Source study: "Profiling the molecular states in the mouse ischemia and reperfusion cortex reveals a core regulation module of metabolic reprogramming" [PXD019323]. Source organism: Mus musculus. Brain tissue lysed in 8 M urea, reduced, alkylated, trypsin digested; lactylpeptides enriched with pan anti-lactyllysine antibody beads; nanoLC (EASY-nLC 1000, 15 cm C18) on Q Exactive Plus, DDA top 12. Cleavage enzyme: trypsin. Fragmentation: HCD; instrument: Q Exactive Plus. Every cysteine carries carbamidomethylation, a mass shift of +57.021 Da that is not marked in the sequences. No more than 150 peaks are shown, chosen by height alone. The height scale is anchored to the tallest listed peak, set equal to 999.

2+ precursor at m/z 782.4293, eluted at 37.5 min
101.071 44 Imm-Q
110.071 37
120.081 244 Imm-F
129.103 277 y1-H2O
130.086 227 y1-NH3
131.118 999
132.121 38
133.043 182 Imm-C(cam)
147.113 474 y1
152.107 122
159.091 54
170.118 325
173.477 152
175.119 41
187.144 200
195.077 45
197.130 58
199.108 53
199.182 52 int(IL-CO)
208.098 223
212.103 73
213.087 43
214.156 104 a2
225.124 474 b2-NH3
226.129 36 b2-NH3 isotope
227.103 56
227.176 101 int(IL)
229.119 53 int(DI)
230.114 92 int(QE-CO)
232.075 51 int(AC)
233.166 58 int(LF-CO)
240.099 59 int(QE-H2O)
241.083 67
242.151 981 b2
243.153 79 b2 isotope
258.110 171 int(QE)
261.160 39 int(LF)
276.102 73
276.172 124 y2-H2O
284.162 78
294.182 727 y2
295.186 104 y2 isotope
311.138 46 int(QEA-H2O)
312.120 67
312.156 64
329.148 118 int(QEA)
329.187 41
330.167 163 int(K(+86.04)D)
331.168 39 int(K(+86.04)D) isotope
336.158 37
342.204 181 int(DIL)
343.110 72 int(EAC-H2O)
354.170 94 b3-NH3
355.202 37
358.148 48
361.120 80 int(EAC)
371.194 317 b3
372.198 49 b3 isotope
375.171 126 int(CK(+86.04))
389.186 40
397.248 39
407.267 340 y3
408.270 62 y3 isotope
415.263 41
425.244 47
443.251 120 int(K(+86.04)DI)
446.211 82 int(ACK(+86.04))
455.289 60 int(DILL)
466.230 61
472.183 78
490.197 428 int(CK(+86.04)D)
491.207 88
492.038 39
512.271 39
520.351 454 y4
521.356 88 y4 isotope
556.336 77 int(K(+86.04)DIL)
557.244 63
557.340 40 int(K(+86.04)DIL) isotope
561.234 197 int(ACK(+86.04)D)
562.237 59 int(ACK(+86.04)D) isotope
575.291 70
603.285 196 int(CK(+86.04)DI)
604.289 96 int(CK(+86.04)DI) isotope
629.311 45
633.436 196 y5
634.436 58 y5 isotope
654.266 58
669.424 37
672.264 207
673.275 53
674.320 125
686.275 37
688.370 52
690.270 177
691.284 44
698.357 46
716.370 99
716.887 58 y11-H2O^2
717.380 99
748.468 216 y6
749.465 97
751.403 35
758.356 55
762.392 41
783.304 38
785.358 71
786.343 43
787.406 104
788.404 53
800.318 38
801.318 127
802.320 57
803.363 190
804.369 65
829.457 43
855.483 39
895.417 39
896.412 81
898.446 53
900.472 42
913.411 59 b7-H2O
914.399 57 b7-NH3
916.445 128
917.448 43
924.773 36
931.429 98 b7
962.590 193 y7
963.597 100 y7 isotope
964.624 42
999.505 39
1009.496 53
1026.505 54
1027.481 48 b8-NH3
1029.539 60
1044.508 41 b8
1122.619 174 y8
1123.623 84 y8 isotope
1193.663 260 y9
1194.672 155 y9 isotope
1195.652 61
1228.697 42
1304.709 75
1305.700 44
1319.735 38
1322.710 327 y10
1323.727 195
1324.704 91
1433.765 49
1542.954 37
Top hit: LQEACK(+86.04)DILLFK, fairly high, 90%
Molecular formula: C71H118N16O21S; Theoretical neutral mass: 1562.8378 Da; Error: +4.0 ppm; Bond coverage: 10 of 11; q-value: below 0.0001; Measured neutral mass: 1562.844 Da; Order taken from the database: L1-Q2